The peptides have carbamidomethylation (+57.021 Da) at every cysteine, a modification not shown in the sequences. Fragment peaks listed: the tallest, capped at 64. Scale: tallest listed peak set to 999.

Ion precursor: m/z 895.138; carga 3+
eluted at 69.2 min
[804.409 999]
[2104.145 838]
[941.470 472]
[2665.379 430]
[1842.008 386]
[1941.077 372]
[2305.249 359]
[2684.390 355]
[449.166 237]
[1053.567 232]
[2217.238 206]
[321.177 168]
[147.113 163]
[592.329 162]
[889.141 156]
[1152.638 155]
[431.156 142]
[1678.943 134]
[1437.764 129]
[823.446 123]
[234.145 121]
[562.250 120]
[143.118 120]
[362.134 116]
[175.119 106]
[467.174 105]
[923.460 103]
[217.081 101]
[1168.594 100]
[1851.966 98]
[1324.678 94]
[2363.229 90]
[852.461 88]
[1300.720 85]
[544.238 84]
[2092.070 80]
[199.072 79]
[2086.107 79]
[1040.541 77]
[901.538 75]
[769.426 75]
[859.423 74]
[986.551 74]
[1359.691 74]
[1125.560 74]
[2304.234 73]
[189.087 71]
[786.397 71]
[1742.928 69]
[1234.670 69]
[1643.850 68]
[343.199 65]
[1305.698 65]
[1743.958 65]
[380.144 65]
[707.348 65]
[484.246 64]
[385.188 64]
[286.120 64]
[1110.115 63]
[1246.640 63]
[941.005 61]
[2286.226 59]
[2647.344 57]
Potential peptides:
1) ESYSIYIYKVLK[Formyl]QVHPDTGISSK - fairly confident, 90%
PTMs: formylation on K12
Elemental formula: C123H191N29O38
Explained intensity: 62%
Source protein: Histone H2B type 1-A (H2BC1, Q96A08)
Organism: Homo sapiens
Measured neutral mass: 2682.392 Da
Stretches of unproven order: E1-S2, I7-V10, T18-G19
Peak labels: [(804.41, "y8"), (2104.15, "y18"), (941.47, "y9"), (1941.08, "y17"), (449.17, "b4-H2O"), (2217.24, "y19"), (321.18, "y3"), (147.11, "y1"), (592.33, "y6"), (889.14, "p-H2O+++"), (1152.64, "y20++"), (1437.76, "y13"), (234.15, "y2"), (562.25, "b5-H2O"), (362.13, "b3-H2O"), (467.17, "b4"), (923.46, "y9-H2O"), (217.08, "b2"), (1168.59, "y11"), (1324.68, "y12"), (2363.23, "b20"), (2092.07, "b17"), (199.07, "b2-H2O"), (2086.11, "y18-H2O"), (1040.54, "y10"), (1125.56, "b19++"), (2304.23, "y20"), (189.09, "a2"), (786.40, "y8-H2O"), (1742.93, "b14"), (1643.85, "b13"), (380.14, "b3"), (707.35, "y7"), (1246.64, "b10"), (2286.23, "y20-H2O")]

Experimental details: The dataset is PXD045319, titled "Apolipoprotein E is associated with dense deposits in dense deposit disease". The sample was sourced from Homo sapiens. Sample details: material: laser-microdissected glomeruli (FFPE kidney biopsy); clinical group: C3 glomerulonephritis. Enzyme: trypsin.